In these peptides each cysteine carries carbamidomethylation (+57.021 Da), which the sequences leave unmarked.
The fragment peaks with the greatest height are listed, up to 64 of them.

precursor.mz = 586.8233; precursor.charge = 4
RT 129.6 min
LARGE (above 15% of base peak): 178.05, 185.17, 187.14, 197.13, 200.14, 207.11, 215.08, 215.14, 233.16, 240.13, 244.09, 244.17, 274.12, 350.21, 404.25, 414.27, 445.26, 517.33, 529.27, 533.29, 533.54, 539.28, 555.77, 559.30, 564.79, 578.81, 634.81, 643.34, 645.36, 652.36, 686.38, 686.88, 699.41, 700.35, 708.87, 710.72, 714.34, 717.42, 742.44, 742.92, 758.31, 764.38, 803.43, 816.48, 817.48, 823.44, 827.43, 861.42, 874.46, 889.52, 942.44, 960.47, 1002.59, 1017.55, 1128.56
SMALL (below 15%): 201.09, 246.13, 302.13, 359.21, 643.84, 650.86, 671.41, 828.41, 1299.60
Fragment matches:
- a2, 187.14
- b2-H2O, 197.13
- y2-H2O, 200.14
- b2, 215.14
- int. TEA, 302.13
- y4, 414.27
- y8^2, 445.26
- y20^4, 533.29
- y20^4 iso1, 533.54
- y12^2, 652.36
- y6, 671.41
- y20^3, 710.72
- y7, 742.44
- y8, 889.52
- y9, 1002.59
Suggested sequence: LTPGSKESQLTEALFAEKPVAK [90%]
Elemental formula: C105H174N26O34
Calculated monoisotopic mass: 2343.2686 Da
Precursor error: -1.9 ppm
Matched intensity: 29%
Backbone bonds with an ion: 7 of 21
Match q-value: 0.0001
Residues whose order the peaks leave open: L1-T2, P3-L10, T11-A13, E17-K18, P19-K22

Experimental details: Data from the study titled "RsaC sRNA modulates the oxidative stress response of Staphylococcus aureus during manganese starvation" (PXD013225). The biological material was derived from Staphylococcus aureus. Recorded for this sample: material: cytoplasmic proteins; method: label-free nanoLC-MS/MS. Digestion of the proteins employed trypsin.